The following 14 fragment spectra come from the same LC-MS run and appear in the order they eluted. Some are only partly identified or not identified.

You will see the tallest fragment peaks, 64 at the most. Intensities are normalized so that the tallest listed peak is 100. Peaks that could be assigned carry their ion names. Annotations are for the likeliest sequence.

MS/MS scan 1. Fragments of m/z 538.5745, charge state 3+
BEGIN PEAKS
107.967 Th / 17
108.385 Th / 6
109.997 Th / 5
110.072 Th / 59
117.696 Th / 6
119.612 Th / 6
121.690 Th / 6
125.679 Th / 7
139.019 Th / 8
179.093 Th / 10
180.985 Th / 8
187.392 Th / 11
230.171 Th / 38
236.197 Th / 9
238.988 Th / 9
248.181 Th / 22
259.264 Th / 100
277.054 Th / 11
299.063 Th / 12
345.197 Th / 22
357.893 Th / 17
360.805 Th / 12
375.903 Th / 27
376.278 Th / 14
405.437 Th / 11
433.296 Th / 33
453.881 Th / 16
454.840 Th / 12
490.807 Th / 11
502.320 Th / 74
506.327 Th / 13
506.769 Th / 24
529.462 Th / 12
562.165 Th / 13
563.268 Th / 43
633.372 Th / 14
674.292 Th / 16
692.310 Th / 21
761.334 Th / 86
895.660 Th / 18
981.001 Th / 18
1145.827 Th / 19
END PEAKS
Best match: no peptide assigned
Neutral mass: 1612.702 Da

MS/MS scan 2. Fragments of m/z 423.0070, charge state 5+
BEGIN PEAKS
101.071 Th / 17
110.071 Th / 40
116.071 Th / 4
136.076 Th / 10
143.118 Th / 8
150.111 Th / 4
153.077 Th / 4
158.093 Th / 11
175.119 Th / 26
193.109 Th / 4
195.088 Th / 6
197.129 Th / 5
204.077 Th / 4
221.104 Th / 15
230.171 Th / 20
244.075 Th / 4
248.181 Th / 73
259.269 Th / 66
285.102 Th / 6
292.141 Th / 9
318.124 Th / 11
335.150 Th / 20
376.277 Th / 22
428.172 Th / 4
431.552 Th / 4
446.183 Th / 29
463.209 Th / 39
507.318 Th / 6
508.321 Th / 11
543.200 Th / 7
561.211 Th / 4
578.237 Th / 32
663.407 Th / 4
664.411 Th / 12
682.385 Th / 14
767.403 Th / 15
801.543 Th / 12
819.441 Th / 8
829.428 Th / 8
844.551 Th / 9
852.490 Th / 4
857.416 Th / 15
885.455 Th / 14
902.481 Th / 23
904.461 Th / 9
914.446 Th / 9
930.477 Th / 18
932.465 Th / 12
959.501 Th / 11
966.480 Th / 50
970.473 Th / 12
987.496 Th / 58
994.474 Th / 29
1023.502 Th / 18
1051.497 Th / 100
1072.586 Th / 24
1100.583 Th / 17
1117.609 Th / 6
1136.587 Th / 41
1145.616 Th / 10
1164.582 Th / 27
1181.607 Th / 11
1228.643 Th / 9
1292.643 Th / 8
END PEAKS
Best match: no confident match
Neutral mass: 2109.999 Da

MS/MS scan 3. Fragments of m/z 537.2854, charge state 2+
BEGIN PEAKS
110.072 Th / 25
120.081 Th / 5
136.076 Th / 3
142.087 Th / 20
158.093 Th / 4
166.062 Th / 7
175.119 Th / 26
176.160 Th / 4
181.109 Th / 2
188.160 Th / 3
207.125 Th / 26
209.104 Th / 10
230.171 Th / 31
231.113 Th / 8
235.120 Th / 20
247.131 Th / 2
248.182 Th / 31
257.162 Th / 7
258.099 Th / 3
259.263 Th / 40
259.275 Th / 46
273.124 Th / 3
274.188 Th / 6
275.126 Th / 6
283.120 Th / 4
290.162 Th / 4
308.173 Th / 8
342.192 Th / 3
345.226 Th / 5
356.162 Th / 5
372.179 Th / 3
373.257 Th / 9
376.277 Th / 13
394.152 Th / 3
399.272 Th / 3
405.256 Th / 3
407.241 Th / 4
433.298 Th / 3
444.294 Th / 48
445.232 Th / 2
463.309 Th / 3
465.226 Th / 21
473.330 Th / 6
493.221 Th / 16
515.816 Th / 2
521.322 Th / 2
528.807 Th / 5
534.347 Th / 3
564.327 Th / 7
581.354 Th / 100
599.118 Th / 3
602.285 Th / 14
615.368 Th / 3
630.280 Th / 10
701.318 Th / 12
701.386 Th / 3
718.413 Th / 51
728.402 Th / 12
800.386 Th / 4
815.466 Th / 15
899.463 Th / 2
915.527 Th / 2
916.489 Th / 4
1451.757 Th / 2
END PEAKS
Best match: unknown
Neutral mass: 1072.556 Da

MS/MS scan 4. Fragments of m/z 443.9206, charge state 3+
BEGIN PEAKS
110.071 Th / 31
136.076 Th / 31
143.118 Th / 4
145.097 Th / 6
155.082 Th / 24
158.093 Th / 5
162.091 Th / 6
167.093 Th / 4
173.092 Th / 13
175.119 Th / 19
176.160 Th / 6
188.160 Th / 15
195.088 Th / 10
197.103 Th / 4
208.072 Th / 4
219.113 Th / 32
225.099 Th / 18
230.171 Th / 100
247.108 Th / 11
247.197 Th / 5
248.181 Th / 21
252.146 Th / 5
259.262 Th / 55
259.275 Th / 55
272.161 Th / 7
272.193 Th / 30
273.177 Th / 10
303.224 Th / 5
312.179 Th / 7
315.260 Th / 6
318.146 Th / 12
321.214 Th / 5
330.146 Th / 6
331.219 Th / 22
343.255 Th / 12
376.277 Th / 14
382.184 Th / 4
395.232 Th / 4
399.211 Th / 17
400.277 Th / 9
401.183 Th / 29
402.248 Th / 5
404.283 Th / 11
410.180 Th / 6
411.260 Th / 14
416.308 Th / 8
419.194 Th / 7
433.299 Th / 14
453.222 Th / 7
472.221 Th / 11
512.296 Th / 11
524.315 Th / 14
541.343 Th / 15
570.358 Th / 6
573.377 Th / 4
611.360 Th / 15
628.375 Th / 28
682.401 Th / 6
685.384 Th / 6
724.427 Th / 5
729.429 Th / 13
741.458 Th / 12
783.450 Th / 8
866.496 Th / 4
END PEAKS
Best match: unassigned
Neutral mass: 1328.740 Da

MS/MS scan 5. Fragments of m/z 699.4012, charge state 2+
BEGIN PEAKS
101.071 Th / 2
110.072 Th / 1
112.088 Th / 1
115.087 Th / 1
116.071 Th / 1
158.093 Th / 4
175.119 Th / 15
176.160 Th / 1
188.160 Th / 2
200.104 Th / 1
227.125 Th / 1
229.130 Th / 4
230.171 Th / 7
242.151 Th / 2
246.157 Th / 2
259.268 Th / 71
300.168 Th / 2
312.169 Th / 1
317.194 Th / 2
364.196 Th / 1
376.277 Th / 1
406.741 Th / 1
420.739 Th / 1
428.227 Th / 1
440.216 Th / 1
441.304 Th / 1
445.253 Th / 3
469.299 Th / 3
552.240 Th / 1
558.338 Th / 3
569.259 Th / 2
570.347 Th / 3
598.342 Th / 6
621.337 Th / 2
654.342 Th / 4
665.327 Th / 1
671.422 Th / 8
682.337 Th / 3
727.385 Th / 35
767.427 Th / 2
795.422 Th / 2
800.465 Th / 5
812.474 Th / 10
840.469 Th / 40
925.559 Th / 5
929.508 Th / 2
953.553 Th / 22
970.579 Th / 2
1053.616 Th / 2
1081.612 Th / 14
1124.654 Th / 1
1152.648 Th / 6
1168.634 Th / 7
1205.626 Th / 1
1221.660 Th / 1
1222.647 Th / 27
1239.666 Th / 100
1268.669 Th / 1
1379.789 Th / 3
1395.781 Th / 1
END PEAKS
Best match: no peptide assigned
Neutral mass: 1396.788 Da

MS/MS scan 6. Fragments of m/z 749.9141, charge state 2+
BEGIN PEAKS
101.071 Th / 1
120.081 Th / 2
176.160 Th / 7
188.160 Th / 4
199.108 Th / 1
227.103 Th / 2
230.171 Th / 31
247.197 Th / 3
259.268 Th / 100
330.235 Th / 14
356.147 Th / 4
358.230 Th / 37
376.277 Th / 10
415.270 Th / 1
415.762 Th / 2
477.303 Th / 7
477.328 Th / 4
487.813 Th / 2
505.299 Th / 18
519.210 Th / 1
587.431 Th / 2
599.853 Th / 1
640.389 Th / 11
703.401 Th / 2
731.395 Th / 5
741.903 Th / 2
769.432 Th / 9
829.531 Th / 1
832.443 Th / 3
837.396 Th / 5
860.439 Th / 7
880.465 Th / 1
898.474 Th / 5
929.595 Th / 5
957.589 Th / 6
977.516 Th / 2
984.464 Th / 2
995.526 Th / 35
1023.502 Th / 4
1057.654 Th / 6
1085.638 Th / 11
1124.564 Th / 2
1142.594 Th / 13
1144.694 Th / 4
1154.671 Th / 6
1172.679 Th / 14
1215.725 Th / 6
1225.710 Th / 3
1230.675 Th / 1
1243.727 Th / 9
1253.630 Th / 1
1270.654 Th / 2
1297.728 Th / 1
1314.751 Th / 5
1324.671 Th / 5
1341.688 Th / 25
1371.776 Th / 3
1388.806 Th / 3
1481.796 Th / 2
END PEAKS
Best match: unassigned
Neutral mass: 1497.814 Da
Part of the spectrum fits: [+229.1629]-QFPEEYTK[+229.1629] (2+, m/z 750.41): y1 (376.277) | b2 (505.299) | y3 (640.389) | b4 (731.395) | y4 (769.432) | b5 (860.439) | y5 (898.474) | y6 (995.526) | b6 (1023.502) | y7 (1142.594)

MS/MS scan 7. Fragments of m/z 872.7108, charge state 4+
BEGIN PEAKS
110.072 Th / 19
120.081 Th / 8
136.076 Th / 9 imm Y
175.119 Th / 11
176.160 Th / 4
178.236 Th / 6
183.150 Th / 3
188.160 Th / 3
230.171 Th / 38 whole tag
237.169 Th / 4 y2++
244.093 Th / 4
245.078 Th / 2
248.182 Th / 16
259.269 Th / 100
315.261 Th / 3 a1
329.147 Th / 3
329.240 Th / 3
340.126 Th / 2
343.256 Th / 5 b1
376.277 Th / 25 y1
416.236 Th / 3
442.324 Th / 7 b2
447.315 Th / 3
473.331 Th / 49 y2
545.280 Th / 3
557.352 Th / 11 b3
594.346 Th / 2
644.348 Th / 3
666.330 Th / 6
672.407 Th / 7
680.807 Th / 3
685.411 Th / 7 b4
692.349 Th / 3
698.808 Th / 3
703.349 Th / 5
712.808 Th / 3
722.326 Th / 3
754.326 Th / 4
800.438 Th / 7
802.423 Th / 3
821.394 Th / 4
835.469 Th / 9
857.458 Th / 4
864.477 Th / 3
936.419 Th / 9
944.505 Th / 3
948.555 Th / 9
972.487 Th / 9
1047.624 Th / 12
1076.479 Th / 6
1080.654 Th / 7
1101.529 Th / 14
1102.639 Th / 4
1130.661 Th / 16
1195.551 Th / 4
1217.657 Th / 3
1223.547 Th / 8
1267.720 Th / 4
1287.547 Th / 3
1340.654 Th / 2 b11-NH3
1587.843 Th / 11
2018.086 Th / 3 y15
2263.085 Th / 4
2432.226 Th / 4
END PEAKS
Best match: [+229.1629]-IVDQNGDEVASLYTENREPVSINEIPK[+229.1629]
How sure: fairly high, 90%
PTMs: a TMT 6/10/11-plex tag on the N-terminus and a TMT 6/10/11-plex tag on K27
Matched intensity: 29%
Protein: Penicillin-binding protein 1F (pbpF, P38050)
Position in protein: 51-77
Neutral mass: 3486.814 Da

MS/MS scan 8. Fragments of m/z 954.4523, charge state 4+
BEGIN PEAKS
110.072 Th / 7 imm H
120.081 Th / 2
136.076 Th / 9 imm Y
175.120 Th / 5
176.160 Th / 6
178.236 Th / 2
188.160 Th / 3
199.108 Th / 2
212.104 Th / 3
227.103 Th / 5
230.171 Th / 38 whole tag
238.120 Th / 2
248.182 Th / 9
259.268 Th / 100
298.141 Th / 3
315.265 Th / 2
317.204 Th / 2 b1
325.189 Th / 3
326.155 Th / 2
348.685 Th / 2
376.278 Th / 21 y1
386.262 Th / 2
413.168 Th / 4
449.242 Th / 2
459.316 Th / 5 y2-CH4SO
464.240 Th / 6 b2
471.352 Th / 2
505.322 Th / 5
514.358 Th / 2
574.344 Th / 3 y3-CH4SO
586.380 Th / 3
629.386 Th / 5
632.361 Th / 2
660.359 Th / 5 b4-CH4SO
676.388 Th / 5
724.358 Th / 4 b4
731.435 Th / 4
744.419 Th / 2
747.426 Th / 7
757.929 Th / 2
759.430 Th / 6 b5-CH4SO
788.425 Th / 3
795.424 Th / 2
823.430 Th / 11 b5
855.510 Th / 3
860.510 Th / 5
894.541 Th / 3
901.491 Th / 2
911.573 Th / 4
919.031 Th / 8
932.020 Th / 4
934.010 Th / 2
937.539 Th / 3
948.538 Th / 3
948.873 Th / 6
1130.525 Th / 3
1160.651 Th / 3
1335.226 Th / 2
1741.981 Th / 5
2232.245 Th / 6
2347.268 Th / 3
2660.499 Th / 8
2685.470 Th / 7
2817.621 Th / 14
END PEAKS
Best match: [+229.1629]-SM[+15.9949]PYVPQMPNLQENVHPEADVNDYYDM[+15.9949]K[+229.1629]
How sure: very low, 35%
Other contenders: [+229.1629]-SM[+15.9949]PYVPQM[+15.9949]PNLQENVHPEADVNDYYDMK[+229.1629] (very low, 25%); something else (low, 40%)
The doubt is over which residue is modified.
Neutral mass: 3813.780 Da

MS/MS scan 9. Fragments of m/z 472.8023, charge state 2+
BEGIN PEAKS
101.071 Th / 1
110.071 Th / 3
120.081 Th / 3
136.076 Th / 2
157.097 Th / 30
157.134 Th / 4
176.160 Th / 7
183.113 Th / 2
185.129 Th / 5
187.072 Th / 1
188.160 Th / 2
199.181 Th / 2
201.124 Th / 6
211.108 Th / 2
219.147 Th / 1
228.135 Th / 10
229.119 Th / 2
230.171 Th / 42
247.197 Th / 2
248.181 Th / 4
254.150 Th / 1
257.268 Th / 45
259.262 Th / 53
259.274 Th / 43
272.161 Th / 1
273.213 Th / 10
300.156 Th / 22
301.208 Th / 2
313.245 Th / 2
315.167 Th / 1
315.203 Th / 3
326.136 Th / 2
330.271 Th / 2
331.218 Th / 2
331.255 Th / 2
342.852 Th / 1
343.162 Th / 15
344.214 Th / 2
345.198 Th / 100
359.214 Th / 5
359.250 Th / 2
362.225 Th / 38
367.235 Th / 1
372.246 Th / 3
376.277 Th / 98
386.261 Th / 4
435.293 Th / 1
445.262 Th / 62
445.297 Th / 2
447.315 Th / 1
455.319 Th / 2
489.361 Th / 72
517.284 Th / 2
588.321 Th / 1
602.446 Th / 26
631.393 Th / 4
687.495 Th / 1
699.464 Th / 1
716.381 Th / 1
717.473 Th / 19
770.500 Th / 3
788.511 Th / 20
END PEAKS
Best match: unknown
Neutral mass: 943.590 Da

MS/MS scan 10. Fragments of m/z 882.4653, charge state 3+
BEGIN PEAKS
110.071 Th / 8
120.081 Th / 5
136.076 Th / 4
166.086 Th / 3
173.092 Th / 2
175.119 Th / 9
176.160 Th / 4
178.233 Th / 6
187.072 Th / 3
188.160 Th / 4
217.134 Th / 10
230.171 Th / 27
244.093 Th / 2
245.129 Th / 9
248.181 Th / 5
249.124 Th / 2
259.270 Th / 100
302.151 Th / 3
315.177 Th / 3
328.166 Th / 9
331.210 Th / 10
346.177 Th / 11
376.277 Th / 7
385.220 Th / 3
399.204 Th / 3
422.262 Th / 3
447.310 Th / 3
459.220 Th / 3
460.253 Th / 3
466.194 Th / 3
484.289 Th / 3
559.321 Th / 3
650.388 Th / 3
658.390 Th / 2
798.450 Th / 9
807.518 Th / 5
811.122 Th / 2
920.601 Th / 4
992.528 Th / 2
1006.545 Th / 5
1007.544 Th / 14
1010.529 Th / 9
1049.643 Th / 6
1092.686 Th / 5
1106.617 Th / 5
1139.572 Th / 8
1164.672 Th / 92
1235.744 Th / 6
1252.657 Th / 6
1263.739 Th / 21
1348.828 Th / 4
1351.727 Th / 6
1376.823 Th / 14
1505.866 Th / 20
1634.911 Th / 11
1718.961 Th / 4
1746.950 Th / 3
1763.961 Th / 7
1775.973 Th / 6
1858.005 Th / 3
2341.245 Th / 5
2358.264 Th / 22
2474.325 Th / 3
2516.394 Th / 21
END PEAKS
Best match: no confident match
Neutral mass: 2644.374 Da
Part of the spectrum fits: [+229.1629]-GYK[+229.1629]LEDVLEEM[+15.9949]GM[+15.9949]VVEGVR (3+, m/z 881.80): y1 (175.119) | y3 (331.210) | y4 (460.253) | y5 (559.321) | y6 (658.390) | b3 (807.518) | b4 (920.601) | b5 (1049.643) | b6 (1164.672) | b7 (1263.739) | b8 (1376.823) | b9 (1505.866) | b10 (1634.911)

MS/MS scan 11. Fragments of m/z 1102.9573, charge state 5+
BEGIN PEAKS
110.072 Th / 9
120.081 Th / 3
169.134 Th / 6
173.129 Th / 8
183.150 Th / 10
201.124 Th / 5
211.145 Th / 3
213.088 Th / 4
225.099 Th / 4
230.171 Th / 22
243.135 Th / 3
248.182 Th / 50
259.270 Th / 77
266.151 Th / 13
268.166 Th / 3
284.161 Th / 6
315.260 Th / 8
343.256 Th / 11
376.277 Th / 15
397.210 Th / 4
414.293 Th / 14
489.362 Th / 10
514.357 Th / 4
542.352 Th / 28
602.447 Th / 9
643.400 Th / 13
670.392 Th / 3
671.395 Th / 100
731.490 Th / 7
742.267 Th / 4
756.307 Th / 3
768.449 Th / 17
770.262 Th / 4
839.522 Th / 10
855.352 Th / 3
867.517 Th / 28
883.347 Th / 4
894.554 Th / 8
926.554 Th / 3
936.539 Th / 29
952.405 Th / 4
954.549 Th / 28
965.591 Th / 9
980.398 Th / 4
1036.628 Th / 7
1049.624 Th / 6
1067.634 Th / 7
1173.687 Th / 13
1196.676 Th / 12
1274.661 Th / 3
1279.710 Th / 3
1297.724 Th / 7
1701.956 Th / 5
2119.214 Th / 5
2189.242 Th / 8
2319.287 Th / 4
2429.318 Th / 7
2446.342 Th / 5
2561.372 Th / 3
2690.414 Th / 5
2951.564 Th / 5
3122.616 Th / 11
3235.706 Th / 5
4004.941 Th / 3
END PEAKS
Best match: no reliable match
Neutral mass: 5509.750 Da

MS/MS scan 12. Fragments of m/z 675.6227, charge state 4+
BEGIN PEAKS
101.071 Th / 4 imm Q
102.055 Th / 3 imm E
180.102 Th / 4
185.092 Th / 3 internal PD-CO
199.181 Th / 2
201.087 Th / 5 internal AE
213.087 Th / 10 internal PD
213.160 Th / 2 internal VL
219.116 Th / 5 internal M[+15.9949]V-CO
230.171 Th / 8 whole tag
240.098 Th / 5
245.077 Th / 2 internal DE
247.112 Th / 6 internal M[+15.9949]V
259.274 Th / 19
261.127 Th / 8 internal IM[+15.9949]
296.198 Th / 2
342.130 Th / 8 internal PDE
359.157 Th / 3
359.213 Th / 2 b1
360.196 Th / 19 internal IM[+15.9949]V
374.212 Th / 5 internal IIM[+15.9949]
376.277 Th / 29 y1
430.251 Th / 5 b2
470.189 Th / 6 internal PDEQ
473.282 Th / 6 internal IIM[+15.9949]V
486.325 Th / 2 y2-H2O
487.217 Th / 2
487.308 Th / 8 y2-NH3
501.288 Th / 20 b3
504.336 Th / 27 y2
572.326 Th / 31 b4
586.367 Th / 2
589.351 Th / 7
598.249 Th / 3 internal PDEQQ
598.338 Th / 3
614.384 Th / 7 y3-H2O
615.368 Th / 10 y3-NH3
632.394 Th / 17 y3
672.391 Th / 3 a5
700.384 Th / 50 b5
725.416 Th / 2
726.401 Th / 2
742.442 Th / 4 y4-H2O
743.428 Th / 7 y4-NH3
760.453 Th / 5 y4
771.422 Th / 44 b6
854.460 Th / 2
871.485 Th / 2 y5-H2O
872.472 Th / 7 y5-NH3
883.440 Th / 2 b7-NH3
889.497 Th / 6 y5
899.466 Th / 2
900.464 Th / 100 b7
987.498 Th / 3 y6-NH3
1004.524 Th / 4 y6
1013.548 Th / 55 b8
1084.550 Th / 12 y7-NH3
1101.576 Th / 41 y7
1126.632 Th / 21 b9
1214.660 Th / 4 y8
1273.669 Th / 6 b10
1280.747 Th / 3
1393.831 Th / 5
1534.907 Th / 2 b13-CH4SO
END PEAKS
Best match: [+229.1629]-EAAAQAEIIM[+15.9949]VLLPDEQQQK[+229.1629]
How sure: high, 99%
PTMs: a TMT 6/10/11-plex tag on the N-terminus, oxidation on M10 and a TMT 6/10/11-plex tag on K20
Matched intensity: 91%
Protein: Ketol-acid reductoisomerase (NADP(+)) (ilvC, P37253)
Position in protein: 68-87
Neutral mass: 2698.462 Da

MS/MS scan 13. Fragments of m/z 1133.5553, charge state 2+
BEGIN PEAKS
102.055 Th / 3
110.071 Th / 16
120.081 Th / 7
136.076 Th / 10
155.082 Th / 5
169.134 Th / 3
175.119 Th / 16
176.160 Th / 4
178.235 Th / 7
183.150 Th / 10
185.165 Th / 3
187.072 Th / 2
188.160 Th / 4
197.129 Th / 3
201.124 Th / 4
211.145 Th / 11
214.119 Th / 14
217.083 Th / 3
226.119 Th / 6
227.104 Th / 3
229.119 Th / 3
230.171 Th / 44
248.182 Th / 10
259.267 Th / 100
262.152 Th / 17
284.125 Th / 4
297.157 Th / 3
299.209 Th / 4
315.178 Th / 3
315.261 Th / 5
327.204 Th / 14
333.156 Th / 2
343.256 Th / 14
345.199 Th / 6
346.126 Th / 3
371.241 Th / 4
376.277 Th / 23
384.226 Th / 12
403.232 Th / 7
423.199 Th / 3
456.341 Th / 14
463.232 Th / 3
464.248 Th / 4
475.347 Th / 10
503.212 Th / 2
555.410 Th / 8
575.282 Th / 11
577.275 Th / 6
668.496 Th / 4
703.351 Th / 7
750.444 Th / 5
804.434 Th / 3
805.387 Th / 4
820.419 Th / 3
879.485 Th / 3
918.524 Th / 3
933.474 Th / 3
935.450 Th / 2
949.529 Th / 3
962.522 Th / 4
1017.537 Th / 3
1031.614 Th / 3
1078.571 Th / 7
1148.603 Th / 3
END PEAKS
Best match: no reliable match
Neutral mass: 2265.096 Da

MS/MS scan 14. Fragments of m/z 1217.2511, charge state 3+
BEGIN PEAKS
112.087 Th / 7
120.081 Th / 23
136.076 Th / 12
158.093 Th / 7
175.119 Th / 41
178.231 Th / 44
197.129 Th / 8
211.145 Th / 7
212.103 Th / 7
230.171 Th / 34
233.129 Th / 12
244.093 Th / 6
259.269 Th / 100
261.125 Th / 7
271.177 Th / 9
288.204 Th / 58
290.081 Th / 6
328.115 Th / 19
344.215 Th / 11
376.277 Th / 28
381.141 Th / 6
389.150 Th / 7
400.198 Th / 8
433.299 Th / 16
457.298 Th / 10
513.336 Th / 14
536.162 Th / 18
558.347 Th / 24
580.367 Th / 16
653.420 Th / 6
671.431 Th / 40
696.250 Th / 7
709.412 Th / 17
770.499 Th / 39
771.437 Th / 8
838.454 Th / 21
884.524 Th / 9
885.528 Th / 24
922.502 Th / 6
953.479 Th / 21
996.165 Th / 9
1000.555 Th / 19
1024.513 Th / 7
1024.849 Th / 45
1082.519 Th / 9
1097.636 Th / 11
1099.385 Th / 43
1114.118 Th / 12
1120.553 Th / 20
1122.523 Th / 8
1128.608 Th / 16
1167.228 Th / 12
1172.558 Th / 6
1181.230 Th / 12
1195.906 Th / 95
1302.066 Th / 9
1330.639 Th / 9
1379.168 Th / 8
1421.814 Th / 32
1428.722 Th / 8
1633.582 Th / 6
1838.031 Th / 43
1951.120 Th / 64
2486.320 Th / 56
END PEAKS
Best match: no reliable match
Neutral mass: 3648.731 Da

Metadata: This one is from Bacillus subtilis PY79. Conditions of this sample: strain: PY79; material: mature spores; extract: high pH reversed-phase peptide fraction; fraction: 3. Enzyme used for proteolysis: trypsin. Instrument for these spectra: Orbitrap Fusion.